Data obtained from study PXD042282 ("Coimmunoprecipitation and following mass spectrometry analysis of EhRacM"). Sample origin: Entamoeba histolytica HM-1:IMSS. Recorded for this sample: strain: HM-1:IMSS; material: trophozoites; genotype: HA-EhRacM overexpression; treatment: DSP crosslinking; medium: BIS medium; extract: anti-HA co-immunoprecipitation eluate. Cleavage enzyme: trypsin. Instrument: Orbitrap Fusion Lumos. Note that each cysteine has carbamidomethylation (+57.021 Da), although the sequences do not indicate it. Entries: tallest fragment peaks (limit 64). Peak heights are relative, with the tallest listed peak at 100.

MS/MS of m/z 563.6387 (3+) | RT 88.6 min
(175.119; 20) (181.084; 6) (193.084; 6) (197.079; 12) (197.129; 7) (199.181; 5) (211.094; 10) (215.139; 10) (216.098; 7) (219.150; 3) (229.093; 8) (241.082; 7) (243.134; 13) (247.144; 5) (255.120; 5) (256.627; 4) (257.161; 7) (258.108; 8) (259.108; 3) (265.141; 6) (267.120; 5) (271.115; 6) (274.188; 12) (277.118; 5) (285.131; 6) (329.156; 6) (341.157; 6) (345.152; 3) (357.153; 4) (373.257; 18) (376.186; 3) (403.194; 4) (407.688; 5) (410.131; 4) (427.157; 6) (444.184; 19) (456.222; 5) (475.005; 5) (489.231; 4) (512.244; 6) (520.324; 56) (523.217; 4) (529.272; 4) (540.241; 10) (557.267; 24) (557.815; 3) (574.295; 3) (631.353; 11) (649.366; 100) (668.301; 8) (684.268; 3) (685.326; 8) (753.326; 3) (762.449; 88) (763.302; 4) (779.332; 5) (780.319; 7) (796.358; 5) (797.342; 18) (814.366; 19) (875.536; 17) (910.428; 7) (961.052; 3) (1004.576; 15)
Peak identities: 175.119: y1 | 274.188: y2 | 373.257: y3 | 520.324: y4 | 649.366: y5 | 762.449: y6 | 875.536: y7 | 1004.576: y8 | 216.098: b2 | 444.184: b4 | 557.267: b5 | 685.326: b6 | 814.366: b7 | 257.161: y2-NH3 | 631.353: y5-H2O | 557.815: y9-H2O++ | 427.157: b4-NH3 | 540.241: b5-NH3 | 668.301: b6-NH3 | 796.358: b7-H2O | 797.342: b7-NH3 | 910.428: b8-NH3 | 529.272: a5 | 215.139: int(EI-CO) | 219.150: int(FV-CO) | 229.093: int(NN) | 243.134: int(EI) | 247.144: int(FV) | 258.108: int(QE) | 259.108: int(EF-H2O) | 277.118: int(EF) | 376.186: int(EFV) | 456.222: int(NNNI)
Rank 1: TNNNIQEIIEFVVR, probability 0.99
Modifications: none; Chemical formula: C74H121N21O24; Calculated monoisotopic mass: 1687.8893 Da; Precursor error: +2.9 ppm; Explained intensity: 77%; Bonds covered: 11 of 13; Protein: Rab family GTPase (EHI_024680, A0A8U0WPH8); Residues: 153-166; Species: Entamoeba histolytica; Observed mass: 1687.894 Da; Residues the ladder does not order: T1-N2